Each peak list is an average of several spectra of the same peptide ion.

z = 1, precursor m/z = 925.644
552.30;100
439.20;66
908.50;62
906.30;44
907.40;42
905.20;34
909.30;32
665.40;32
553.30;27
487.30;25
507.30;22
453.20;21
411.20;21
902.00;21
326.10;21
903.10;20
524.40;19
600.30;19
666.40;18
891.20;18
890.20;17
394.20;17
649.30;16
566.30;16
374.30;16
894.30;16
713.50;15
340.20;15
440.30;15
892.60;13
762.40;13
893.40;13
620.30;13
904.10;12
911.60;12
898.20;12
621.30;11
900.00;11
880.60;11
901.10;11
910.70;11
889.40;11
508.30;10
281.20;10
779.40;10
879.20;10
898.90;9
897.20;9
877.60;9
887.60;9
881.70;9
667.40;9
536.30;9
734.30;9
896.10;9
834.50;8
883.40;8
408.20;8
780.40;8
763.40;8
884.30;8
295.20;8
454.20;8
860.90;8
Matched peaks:
| m/z | ion |
|---|---|
| 487.30 | y4 |
| 600.30 | y5 +I |
| 326.10 | b3 +LVI |
| 439.20 | b4 +I |
| 552.30 | b5 +L |
| 665.40 | b6 +L |
| 779.40 | b7 +N |
| 411.20 | a4 |
| 908.50 | parent-NH3 |
| 440.30 | b4 13C |
| 553.30 | b5 13C |
| 666.40 | b6 13C |
ID: LVIILLNK
Probability: 0.99
Modified residues: none
Formula: C45H84N10O10
Calculated mass: 924.6372 Da
Bonds covered: 5 of 7
From protein: Glutamate receptor ionotropic, NMDA 2B (Grin2b, Q00960)
Position in protein: 362-369

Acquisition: Sampled organism(s): Rattus norvegicus. Which fragmentation method? CID. Fragment tolerance: 0.5 m/z.